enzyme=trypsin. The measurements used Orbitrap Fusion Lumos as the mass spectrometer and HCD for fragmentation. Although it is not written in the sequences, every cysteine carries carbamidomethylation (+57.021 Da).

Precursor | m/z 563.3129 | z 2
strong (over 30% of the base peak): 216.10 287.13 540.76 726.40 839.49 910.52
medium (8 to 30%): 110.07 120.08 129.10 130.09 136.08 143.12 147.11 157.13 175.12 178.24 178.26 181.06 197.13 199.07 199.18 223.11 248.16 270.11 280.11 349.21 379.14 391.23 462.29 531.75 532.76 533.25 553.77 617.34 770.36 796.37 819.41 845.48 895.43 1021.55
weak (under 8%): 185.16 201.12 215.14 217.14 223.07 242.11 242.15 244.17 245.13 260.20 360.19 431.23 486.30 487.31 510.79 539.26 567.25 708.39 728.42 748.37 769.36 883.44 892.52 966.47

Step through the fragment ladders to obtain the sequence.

A neutral mass of 1124.611 Da follows from the precursor at m/z 563.3129 with charge 2+.

y ions: C-terminus first, starting mass water plus a proton (19.018):
y1 147.11: +128.09 = K
y2 248.16: +101.05 = T
y3 349.21: +101.05 = T
y4 462.29: +113.08 = L/I
y6 726.40: +264.11 = a mass that would fit T + Y
y7 839.49: +113.09 = L/I
y8 910.52: +71.03 = A
From the final y ion to the whole peptide (MH+): 215.10 = a mass that would fit N + T, or Q + S

The b ions, taken from the N-terminus, build up from a proton (1.007):
b2 216.10: +215.09 = a mass that would fit N + T, or Q + S
b3 287.13: +71.03 = A

Partial sequence: (215.09 Da)AL(264.11 Da)LTTK. Leu and Ile weigh the same, so both are written L.

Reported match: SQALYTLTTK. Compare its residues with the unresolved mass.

215.09: SQ, 215.091 by calculation
264.11: YT, 264.111 by calculation
Peptide mass: 1124.608 Da (calculated).

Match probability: 99%
Assignments:
910.52  y8
216.10  b2
726.40  y6
287.13  b3
839.49  y7
136.08  imm(Y)
147.11  y1
349.21  y3
129.10  y1-H2O
270.11  b3-NH3
462.29  y4
199.07  b2-NH3
1021.55  y9-NH3
248.16  y2
197.13  internal TL-H2O
130.09  y1-NH3
510.79  y9-H2O++
892.52  y8-H2O
708.39  y6-H2O
215.14  internal TL